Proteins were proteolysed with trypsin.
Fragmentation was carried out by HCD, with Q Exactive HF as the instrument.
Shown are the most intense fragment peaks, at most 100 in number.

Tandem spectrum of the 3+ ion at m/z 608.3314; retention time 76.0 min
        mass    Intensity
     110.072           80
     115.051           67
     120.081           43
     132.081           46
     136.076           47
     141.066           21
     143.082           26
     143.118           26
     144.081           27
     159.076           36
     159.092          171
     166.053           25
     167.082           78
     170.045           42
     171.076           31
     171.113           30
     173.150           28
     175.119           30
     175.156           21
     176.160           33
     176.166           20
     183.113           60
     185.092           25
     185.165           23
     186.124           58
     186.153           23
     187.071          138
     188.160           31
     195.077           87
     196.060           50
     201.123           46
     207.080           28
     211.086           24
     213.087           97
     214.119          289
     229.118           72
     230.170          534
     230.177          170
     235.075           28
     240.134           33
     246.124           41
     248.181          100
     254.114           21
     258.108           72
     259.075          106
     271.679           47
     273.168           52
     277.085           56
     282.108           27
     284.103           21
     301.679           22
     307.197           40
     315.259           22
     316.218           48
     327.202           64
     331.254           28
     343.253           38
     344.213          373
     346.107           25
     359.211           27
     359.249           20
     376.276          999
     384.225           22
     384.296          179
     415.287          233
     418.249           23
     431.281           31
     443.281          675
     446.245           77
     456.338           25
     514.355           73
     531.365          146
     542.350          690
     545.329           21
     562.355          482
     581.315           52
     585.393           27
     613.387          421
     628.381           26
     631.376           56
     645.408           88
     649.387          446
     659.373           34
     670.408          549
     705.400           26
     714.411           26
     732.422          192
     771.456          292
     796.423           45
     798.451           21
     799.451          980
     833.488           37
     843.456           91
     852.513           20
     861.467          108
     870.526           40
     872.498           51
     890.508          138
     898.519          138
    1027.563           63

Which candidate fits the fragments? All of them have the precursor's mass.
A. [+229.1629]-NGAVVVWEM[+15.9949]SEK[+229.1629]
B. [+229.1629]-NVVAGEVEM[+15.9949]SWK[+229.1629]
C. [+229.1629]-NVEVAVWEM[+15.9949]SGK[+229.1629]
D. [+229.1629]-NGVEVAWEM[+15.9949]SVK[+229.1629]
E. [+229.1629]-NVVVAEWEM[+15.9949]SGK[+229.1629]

B fits best.

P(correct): 99%
Assignments:
143.118: int VA-CO
159.076: int GE-CO
159.092: imm. W
171.113: int VA
187.071: int GE
201.123: int EV-CO
207.080: int M[+15.9949]S-CO
229.118: int EV
230.170: tag ion
235.075: int M[+15.9949]S
258.108: int AGE
259.075: int EM[+15.9949]-H2O
273.168: y(2)-NH3²⁺
277.085: int EM[+15.9949]
316.218: a(1)
327.202: int VVAG
344.213: b(1)
359.249: y(1)-NH3
376.276: y(1)
415.287: a(2)
443.281: b(2)
514.355: a(3)
542.350: b(3)
545.329: y(2)-NH3
562.355: y(2)
585.393: a(4)
613.387: b(4)
631.376: y(3)-H2O
649.387: y(3)
670.408: b(5)
732.422: y(4)-CH4SO
771.456: a(6)
796.423: y(4)
799.451: b(6)
861.467: y(5)-CH4SO
870.526: a(7)
898.519: b(7)
1027.563: b(8)